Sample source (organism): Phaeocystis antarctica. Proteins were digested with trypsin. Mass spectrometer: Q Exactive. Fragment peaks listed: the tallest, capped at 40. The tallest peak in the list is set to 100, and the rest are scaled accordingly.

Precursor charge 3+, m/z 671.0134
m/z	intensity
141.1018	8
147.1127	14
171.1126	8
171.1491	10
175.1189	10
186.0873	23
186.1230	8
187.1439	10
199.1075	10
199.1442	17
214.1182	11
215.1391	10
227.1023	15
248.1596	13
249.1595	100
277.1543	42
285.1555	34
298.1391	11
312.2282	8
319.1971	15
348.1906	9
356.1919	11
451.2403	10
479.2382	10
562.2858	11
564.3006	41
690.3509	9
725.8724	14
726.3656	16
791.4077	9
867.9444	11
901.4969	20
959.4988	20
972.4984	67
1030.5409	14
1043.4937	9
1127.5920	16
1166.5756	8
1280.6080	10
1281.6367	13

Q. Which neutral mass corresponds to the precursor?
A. 2010.018 Da [(m/z − 1.00728) × 3].

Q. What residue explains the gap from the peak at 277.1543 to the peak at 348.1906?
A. That is a gap of 71.0363, so it matches alanine (A) (residue mass 71.0371).

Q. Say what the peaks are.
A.
147.11 → y1
171.11 → int VA
186.09 → int AN
186.12 → int NV-28
214.12 → int NV
248.16 → y2
249.16 → a2
277.15 → b2
285.16 → int ANV
298.14 → int PAE
319.20 → y3
348.19 → b3
356.19 → int ANVA
562.29 → y6
690.35 → y14^2
725.87 → y15^2
867.94 → y18^2
972.50 → y10
1166.58 → y12
1280.61 → y13

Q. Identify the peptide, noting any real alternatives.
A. YLANVAVNGHPAELGADATK (confidence 0.99)

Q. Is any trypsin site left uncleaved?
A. There are none.

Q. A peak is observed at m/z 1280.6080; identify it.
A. The peak at m/z 1280.6080 is the ion y13, which here means the last 13 residues (NGHPAELGADATK), charge 1+.

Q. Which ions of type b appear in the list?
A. b2 and b3.